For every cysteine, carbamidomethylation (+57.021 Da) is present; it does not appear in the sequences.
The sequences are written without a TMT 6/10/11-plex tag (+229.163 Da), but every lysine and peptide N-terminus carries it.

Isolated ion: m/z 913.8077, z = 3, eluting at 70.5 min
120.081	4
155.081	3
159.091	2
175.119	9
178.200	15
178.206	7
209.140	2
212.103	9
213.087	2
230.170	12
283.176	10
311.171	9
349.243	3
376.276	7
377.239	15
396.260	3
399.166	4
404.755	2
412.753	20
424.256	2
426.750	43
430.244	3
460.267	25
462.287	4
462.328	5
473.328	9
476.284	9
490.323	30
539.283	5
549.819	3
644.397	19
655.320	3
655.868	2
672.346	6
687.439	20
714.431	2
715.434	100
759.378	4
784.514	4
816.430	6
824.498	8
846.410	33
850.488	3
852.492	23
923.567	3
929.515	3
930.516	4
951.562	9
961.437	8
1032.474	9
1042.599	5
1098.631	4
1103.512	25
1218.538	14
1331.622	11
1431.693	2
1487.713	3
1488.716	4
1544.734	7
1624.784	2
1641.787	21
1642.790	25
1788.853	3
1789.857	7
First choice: FLPGAHVFPGGVLDAADSSPDWVR (99%)
Mass error: -0.2 ppm; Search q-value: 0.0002; Organism: Mus musculus
Peak annotations: 120.081 = imm(F); 155.081 = PG internal; 159.091 = imm(W); 175.119 = y1; 212.103 = PGG internal; 213.087 = PD internal; 230.170 = whole tag; 311.171 = PGGV internal; 349.243 = a1; 377.239 = b1; 399.166 = PDW internal; 424.256 = PGGVL internal; 426.750 = b6^2; 460.267 = y3; 462.328 = a2; 476.284 = b7^2; 490.323 = b2; 539.283 = PGGVLD internal; 549.819 = b8^2; 644.397 = b4; 655.320 = y5-NH3; 672.346 = y5; 687.439 = a5; 715.434 = b5; 759.378 = y6; 824.498 = a6; 846.410 = y7; 852.492 = b6; 923.567 = a7; 951.562 = b7; 961.437 = y8; 1032.474 = y9; 1098.631 = b8; 1103.512 = y10; 1218.538 = y11; 1331.622 = y12; 1487.713 = y14; 1488.716 = y14 M+1; 1544.734 = y15; 1641.787 = y16; 1642.790 = y16 M+1; 1788.853 = y17; 1789.857 = y17 M+1

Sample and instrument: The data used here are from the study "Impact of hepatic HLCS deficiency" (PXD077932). The sample was sourced from Mus musculus. The sample: run type: fraction series; material: liver; genotype: Hlcs floxed; time: 24 h fasted; tmt mix: eGFP-injected control and iCre-injected Hlcs liver knockout; fraction: 10. Protein digestion was performed with trypsin. Tandem mass spectra were obtained on Orbitrap Fusion Lumos by means of HCD fragmentation.